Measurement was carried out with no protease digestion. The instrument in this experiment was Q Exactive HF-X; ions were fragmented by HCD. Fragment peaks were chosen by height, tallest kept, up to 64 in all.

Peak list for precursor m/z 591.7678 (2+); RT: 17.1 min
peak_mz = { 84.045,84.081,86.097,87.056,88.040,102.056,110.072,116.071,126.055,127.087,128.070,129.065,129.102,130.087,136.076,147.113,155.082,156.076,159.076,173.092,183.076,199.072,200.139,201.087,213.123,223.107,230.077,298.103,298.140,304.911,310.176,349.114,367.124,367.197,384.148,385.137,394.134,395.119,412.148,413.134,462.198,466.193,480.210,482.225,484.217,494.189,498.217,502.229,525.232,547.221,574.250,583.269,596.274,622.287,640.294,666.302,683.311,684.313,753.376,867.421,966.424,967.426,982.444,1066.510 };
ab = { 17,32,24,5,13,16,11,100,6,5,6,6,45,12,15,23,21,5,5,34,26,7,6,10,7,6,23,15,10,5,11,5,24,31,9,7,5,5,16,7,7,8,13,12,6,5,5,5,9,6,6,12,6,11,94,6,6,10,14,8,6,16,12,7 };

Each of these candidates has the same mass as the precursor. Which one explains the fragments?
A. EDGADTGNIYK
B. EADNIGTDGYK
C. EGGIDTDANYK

Option: B; peptide: EADNIGTDGYK. Ion matches (b and y): 2 for A, 10 for B and 2 for C.

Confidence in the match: 99%
Annotated peaks: 147.11 -> y1, 310.18 -> y2, 367.20 -> y3, 482.23 -> y4, 583.27 -> y5, 640.29 -> y6, 753.38 -> y7, 867.42 -> y8, 982.44 -> y9, 201.09 -> b2, 129.10 -> y1-H2O, 130.09 -> y1-NH3, 622.29 -> y6-H2O, 183.08 -> b2-H2O, 298.10 -> b3-H2O, 412.15 -> b4-H2O, 413.13 -> b4-NH3, 525.23 -> b5-H2O, 102.06 -> a1, 173.09 -> a2, 159.08 -> internal-GT, 230.08 -> internal-DN, 84.05 -> imm. E-H2O, 84.08 -> imm. K-NH3, 86.10 -> imm. L/I, 87.06 -> imm. N, 88.04 -> imm. D, 136.08 -> imm. Y